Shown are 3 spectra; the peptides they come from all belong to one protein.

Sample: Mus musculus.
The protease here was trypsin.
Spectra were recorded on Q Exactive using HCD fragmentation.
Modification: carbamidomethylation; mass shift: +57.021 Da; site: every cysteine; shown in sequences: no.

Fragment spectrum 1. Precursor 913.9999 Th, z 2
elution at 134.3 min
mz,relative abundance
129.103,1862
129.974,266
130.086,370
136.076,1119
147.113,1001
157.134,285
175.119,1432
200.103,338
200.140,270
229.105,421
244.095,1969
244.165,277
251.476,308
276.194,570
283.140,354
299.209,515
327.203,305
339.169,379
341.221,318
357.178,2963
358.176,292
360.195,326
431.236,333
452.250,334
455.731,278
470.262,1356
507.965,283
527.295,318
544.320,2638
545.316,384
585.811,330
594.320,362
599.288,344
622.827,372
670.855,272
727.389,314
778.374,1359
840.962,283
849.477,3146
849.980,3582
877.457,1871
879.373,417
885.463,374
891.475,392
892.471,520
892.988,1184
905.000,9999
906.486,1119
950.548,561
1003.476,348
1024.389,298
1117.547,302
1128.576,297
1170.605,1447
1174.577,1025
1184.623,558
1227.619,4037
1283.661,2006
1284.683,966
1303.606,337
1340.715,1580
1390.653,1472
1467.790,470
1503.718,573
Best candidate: ENILLGPGRGFEIAQGR (confidence 0.99)
Peak assignments: y1 175.12, internal AQ 200.10, b2 244.10, b3-H2O 339.17, internal NIL 341.22, b3 357.18, y3 360.20, y4 431.24, b4-H2O 452.25, b4 470.26, y5-NH3 527.30, y5 544.32, y11-NH3 2+ 585.81, y11 2+ 594.32, y12 2+ 622.83, y13-NH3 2+ 670.86, y14-NH3 2+ 727.39, y16-NH3 2+ 840.96, y16 2+ 849.48, y16 2+ iso1 849.98, y8 877.46, prec-H2O 2+ 905.00, b9 950.55, y11-NH3 1170.61, y12-NH3 1227.62, b12 1283.66, y13-NH3 1340.72, b14 1467.79

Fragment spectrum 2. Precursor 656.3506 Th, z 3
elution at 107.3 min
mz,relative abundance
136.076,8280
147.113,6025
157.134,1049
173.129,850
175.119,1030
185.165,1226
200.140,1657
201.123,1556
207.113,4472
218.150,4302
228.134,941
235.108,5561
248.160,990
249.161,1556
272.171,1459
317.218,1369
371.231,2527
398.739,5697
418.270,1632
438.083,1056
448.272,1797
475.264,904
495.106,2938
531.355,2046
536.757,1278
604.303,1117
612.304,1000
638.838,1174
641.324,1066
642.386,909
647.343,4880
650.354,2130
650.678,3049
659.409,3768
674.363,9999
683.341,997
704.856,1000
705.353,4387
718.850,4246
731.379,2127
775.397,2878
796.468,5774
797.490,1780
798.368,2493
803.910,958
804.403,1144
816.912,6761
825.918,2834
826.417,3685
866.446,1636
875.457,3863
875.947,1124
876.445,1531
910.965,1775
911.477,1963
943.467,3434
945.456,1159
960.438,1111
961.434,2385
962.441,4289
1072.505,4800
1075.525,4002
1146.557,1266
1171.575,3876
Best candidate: ALRFADGPDEVHQLTVAK (confidence 0.99)
Peak assignments: y1 147.11, a2 157.13, y2-H2O 200.14, y2-NH3 201.12, y2 218.15, y3 317.22, y7 2+ 398.74, y4 418.27, y8 2+ 448.27, y5 531.36, b10 2+ 536.76, y12-NH3 2+ 638.84, y6-NH3 642.39, y12 2+ 647.34, prec-H2O 3+ 650.35, prec-NH3 3+ 650.68, y6 659.41, b6 674.36, y13 2+ 704.86, b13 2+ 718.85, b7 731.38, b14 2+ 775.40, y7 796.47, b15-H2O 2+ 816.91, b15 2+ 825.92, b15 2+ iso1 826.42, b16-H2O 2+ 866.45, b16 2+ 875.46, b17 2+ 910.97, b9 943.47, b10 1072.51, b11 1171.58

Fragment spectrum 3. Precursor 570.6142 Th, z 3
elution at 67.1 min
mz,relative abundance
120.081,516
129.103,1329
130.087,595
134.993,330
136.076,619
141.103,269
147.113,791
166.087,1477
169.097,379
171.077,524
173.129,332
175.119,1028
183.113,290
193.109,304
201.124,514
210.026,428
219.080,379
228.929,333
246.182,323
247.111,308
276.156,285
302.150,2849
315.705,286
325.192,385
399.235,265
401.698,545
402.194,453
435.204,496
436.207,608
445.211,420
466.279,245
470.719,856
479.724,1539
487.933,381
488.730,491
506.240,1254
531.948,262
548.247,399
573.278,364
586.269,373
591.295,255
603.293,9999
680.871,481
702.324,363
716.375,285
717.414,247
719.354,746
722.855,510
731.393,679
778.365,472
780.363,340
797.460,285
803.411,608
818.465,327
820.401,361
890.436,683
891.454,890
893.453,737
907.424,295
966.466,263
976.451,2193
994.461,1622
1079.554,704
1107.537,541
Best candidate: QYRAAETSSIPAMER (confidence 0.99)
Peak assignments: imm Y 136.08, internal PA-CO 141.10, internal PA 169.10, internal SI-CO 173.13, y1 175.12, internal SI-H2O 183.11, internal SI 201.12, y5 2+ 302.15, b7-H2O 2+ 401.70, b7-NH3 2+ 402.19, y3 435.20, b8-H2O 2+ 445.21, b9-H2O 2+ 488.73, y4 506.24, b5-NH3 573.28, y5-NH3 586.27, y5 603.29, b6-NH3 702.32, y6 716.38, b6 719.35, y7 803.41, b7 820.40, y8 890.44, b8 907.42, a9 966.47, b9-H2O 976.45, b9 994.46, a10 1079.55, b10 1107.54

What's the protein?
Acyl-CoA dehydrogenase family member 10 (Acad10, Q8K370).

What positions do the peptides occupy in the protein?
QYRAAETSSIPAMER (428-442), ENILLGPGRGFEIAQGR (897-913), ALRFADGPDEVHQLTVAK (1035-1052).

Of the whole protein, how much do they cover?
Together they cover 50 out of 1069 residues (5%).